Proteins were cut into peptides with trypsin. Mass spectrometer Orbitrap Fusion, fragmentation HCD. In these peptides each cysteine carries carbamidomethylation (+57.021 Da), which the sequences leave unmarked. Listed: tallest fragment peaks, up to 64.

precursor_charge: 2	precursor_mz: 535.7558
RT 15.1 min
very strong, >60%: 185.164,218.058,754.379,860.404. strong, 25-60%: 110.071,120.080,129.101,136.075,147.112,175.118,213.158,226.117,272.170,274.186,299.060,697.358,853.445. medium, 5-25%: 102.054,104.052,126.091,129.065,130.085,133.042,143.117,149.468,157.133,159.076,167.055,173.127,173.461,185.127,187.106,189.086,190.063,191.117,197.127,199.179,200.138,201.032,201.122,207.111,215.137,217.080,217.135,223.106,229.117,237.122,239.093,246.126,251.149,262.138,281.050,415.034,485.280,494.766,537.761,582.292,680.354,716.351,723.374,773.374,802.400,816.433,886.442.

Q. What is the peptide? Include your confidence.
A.
1. GCVGPDNVPR | 0.99

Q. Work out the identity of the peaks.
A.
mz,ion
133.042,C(cam) immonium
175.118,y1
190.063,a2
218.058,b2
272.170,y2
485.280,y4
582.292,y5-H2O
697.358,y6
754.379,y7
853.445,y8

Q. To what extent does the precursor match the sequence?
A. Compared with the calculated m/z (535.7560), the error amounts to -0.4 ppm.

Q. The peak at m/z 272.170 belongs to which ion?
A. mz=272.170; ion=y2; description=the last 2 residues (PR), charge 1+

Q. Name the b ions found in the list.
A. b2.